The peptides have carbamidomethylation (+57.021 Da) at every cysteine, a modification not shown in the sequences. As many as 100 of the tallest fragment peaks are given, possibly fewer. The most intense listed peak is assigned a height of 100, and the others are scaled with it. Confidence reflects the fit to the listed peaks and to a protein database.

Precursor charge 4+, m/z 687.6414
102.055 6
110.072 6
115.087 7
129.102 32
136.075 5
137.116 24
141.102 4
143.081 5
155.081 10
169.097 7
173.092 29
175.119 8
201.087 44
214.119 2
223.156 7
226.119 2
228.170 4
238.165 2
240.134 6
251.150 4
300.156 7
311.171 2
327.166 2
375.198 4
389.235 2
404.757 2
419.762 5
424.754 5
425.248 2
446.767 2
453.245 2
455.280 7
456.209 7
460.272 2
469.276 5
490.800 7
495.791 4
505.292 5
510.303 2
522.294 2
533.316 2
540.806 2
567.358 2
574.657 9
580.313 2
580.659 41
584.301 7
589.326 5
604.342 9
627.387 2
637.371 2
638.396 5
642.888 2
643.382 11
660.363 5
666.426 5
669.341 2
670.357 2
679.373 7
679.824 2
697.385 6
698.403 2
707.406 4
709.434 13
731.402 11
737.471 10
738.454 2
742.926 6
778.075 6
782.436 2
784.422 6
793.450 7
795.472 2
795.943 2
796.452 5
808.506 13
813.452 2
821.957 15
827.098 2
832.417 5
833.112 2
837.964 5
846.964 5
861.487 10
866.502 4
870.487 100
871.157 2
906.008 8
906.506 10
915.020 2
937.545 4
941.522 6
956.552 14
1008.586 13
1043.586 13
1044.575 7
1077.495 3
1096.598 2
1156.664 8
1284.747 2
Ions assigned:
y1 175.119
y3 375.198
y5 589.326
y6 660.363
y7 731.402
y9 956.552
y10 1043.586
y10 2+ 522.294
y11 1156.664
y12 1284.747
y12 2+ 642.888
y13 2+ 707.406
y14 2+ 742.926
y15 2+ 793.450
y16 2+ 821.957
y17 2+ 870.487
y17 3+ 580.659
y18 2+ 906.008
y18 3+ 604.342
y19 2+ 941.522
y23 2+ 1096.598
b2 201.087
b3 300.156
b8 795.472
b9 866.502
b10 937.545
b10 2+ 469.276
b11 1008.586
b17 2+ 796.452
y13-H2O 2+ 698.403
y16-NH3 2+ 813.452
y17-H2O 2+ 861.487
b8-H2O 2+ 389.235
b9-H2O 2+ 424.754
b9-NH3 2+ 425.248
b10-H2O 2+ 460.272
b11-H2O 2+ 495.791
a2 173.092
int AA-CO 115.087
int PA-CO 141.102
int AA 143.081
int PG 155.081
int PA 169.097
int AAA 214.119
int APG 226.119
int VK 228.170
int PAA 240.134
int PAAA 311.171
int APGT 327.166
int PAAAAA 453.245
int PGTAE 456.209
int PGTAEK 584.301
imm. E 102.055
y18 2+ isotope 906.506
Rank 1: AEVKKPAAAAAPGTAEKLSPKAATLAER, near certain
Formula: C120H207N35O38 | Monoisotopic mass: 2746.5341 Da | Intensity explained: 66% | Backbone bonds with an ion: 20 of 27 | Source protein: Serpin H1 (SERPINH1, P50454) | Species: Homo sapiens

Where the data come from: organism=Homo sapiens. Fragmentation was done with HCD.